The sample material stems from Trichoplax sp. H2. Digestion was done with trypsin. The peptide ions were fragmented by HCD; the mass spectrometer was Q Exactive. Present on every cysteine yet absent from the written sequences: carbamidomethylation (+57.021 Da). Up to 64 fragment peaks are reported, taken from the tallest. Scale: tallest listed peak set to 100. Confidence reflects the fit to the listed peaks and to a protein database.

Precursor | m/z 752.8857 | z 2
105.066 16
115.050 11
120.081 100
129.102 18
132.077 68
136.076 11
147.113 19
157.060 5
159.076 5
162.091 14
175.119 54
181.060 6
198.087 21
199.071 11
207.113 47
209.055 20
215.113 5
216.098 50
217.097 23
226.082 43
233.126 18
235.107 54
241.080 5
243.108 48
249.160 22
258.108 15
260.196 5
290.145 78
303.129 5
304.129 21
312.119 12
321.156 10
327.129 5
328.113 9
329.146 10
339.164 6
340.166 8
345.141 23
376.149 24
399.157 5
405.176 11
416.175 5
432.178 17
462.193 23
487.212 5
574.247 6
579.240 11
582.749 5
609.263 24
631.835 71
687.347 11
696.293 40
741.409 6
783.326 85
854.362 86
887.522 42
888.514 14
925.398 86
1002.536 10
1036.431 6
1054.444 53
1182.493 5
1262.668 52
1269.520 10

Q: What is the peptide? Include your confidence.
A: NQPYDPSKDSILK
Probability: 99%
Other possibilities: nothing close

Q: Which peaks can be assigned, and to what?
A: y1-H2O at 129.102 | Imm-Y at 136.076 | y1 at 147.113 | a2 at 215.113 | b2-NH3 at 226.082 | b2 at 243.108 | y2 at 260.196 | b3 at 340.166 | int PYD at 376.149 | y11++ at 631.835 | y12-NH3++ at 687.347 | y8 at 887.522 | y9 at 1002.536 | y11 at 1262.668
Another precursor seems to contribute: FSSQEAASSFGDDR (2+), giving y1 at 175.119 | b2 at 235.107 | y2 at 290.145 | y3 at 405.176 | y4 at 462.193 | b5 at 579.240 | y5 at 609.263 | y6 at 696.293 | y7 at 783.326 | y8 at 854.362 | y9 at 925.398 | y10 at 1054.444